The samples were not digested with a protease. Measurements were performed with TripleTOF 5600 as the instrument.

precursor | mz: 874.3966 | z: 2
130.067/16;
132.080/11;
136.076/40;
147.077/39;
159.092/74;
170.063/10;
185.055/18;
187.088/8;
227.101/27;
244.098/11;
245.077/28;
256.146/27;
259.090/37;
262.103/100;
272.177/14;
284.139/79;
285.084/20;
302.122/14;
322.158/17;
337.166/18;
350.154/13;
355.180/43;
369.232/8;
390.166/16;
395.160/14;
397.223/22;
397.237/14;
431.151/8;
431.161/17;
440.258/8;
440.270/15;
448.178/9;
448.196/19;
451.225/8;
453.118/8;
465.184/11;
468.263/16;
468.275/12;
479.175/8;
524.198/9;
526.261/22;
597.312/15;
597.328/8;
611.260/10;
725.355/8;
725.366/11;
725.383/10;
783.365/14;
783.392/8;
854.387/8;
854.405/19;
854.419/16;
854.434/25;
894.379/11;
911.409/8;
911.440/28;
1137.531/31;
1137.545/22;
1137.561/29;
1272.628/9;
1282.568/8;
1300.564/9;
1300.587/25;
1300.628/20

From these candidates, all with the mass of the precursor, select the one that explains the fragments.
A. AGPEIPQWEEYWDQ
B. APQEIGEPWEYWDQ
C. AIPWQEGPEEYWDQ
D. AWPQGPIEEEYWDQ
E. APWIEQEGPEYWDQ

The answer is E. Matched b and y fragment ions: 7 for A, 7 for B, 8 for C, 7 for D and 13 for E.

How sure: 99%
What each peak is: 147.077 [y1]; 262.103 [y2]; 448.178 [y3]; 611.260 [y4]; 894.379 [y7]; 355.180 [b3]; 468.263 [b4]; 597.312 [b5]; 725.366 [b6]; 854.405 [b7]; 911.440 [b8]; 1137.531 [b10]; 1300.587 [b11]; 244.098 [y2-H2O]; 245.077 [y2-NH3]; 431.161 [y3-NH3]; 337.166 [b3-H2O]; 1282.568 [b11-H2O]; 440.270 [a4]; 227.101 [int. PE]; 256.146 [int. PW-CO]; 284.139 [int. PW]; 322.158 [int. YW-CO]; 350.154 [int. YW]; 390.166 [int. PEY]; 397.223 [int. PWI]; 465.184 [int. YWD]; 526.261 [int. PWIE]; 783.365 [int. PWIEQE]; 136.076 [immonium Y]; 159.092 [immonium W]